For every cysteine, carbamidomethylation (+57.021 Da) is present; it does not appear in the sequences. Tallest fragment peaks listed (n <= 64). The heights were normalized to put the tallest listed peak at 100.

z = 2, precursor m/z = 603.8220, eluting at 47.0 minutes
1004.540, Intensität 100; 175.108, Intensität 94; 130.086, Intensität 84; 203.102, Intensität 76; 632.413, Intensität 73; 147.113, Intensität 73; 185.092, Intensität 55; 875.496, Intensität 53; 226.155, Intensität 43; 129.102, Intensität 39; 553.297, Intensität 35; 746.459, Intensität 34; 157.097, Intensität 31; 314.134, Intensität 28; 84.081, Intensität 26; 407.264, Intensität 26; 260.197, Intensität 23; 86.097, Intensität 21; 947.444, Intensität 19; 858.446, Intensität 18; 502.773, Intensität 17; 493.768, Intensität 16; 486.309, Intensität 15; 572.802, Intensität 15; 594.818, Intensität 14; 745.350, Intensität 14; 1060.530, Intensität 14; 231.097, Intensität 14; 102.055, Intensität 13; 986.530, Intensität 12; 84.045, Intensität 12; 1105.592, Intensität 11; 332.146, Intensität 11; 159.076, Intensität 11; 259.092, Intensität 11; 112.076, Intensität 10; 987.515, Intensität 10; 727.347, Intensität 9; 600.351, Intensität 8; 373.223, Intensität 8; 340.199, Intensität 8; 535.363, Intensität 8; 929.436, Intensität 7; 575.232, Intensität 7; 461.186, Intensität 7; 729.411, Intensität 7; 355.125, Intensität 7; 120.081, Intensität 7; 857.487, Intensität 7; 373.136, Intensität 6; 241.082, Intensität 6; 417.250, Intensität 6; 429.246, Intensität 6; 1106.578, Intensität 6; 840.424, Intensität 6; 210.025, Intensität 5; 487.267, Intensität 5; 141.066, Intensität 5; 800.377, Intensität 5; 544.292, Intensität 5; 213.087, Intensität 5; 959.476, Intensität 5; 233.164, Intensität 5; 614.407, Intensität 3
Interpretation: TTEENPKFIK
Estimated probability: 0.99
Close rivals: none close
Molecular formula: C54H87N13O18; Error: +0.2 ppm; Intensity explained: 88%; Species: Drosophila melanogaster; Order not fixed by the main ion series: none
Assignments: {"1004.54": "y8", "175.11": "a2", "130.09": "y1-NH3", "203.10": "b2", "632.41": "y5", "147.11": "y1", "185.09": "b2-H2O", "875.50": "y7", "226.16": "internal PK", "129.10": "y1-H2O", "553.30": "y9^2+", "746.46": "y6", "314.13": "b3-H2O", "84.08": "imm K-NH3", "407.26": "y3", "260.20": "y2", "86.10": "imm L/I", "947.44": "b8", "502.77": "y8^2+", "493.77": "y8-H2O^2+", "486.31": "internal PKFI", "594.82": "precursor-H2O^2+", "1060.53": "b9", "231.10": "internal TE", "102.06": "imm E", "986.53": "y8-H2O", "84.05": "imm E-H2O", "1105.59": "y9", "332.15": "b3", "259.09": "internal EE", "987.52": "y8-NH3", "373.22": "internal PKF", "340.20": "internal NPK", "535.36": "y4", "929.44": "b8-H2O", "575.23": "b5", "461.19": "b4", "355.13": "internal EEN-H2O", "120.08": "imm F", "857.49": "y7-H2O", "373.14": "internal EEN", "241.08": "internal EE-H2O", "429.25": "y7-H2O^2+", "487.27": "internal NPKF", "800.38": "b7", "544.29": "y9-H2O^2+", "213.09": "internal TE-H2O"}

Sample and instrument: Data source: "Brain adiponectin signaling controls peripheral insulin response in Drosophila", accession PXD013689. Species: Drosophila melanogaster. Recorded for this sample: material: whole larvae lysate; extract: anti-Myc immunoprecipitation. Digest: trypsin. Spectra from Q Exactive.